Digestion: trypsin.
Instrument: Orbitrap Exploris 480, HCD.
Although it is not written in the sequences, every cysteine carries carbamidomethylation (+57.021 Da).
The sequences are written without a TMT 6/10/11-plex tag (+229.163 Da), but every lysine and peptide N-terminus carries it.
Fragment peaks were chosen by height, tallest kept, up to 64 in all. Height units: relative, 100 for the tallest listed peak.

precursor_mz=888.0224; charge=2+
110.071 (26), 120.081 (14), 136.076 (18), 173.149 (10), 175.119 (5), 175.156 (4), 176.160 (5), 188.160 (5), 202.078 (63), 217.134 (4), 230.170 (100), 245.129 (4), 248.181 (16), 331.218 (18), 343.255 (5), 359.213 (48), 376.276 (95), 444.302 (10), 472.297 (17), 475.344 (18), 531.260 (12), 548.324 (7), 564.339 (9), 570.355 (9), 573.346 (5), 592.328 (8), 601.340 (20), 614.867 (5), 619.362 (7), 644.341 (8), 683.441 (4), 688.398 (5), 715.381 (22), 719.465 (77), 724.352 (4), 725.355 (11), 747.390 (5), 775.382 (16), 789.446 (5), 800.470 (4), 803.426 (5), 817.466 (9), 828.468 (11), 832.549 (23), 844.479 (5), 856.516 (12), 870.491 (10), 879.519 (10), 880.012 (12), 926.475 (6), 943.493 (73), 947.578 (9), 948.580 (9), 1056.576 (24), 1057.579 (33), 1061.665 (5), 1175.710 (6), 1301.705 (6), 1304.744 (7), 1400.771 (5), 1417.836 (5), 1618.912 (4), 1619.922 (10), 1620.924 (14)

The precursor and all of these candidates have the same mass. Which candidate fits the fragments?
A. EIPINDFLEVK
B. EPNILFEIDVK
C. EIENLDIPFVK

C. Matched fragment ions of the b and y series: 4 for A, 3 for B and 12 for C.

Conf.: firm
What each peak is:
immonium F: 120.081
internal PF-CO: 217.134
intact tag: 230.170
internal PF: 245.129
a1: 331.218
b1: 359.213
y1: 376.276
a2: 444.302
b2: 472.297
y2: 475.344
a3: 573.346
b3: 601.340
b4: 715.381
y4: 719.465
a5: 800.470
b5: 828.468
y5: 832.549
b6-NH3: 926.475
b6: 943.493
y6: 947.578
y6 isotope: 948.580
b7: 1056.576